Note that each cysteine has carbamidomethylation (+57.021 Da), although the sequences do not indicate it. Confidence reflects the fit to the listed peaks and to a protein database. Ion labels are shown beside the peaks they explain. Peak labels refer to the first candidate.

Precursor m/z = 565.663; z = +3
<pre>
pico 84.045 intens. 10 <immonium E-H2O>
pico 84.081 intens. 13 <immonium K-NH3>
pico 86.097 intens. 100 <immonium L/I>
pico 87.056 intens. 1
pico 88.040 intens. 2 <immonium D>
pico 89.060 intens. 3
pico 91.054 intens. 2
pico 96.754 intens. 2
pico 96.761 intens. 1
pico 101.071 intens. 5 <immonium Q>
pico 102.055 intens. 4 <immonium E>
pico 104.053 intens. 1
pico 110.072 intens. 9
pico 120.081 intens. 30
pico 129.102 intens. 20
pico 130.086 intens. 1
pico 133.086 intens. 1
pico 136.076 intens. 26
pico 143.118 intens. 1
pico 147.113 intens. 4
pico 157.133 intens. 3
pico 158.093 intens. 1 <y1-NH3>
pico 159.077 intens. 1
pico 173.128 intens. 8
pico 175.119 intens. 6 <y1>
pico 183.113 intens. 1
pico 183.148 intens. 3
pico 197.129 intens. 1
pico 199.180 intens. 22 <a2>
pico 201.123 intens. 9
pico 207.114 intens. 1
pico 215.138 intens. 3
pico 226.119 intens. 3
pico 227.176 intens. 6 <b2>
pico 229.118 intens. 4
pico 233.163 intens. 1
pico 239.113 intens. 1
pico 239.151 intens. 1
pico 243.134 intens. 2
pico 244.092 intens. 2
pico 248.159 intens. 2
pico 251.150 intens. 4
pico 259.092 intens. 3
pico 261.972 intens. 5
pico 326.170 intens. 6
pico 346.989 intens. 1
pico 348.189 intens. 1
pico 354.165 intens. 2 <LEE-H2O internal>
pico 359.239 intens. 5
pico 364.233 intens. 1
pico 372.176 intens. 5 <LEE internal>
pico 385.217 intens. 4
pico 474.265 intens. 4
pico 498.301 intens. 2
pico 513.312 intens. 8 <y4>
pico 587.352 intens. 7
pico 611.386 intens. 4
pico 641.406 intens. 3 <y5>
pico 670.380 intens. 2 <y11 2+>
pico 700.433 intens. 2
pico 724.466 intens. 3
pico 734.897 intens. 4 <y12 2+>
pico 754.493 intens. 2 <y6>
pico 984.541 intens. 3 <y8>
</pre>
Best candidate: LLEELIDDIKPQIR [high, 99%]
Formula: C76H131N19O24 | Theoretical neutral mass: 1693.9614 Da | Backbone bonds with an ion: 7 of 13 | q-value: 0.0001 | Protein match: Proteasome activator PA28 C-terminal domain-containing protein (TRIADDRAFT_22387, B3RQI2) | Order not fixed by the main ion series: E4-I6, P11-I13

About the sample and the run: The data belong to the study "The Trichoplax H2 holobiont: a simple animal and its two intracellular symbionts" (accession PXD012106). The sample comes from Trichoplax sp. H2. The sample: material: whole animals. The proteins had been digested by trypsin. The instrument in this experiment was Q Exactive; ions were fragmented by HCD.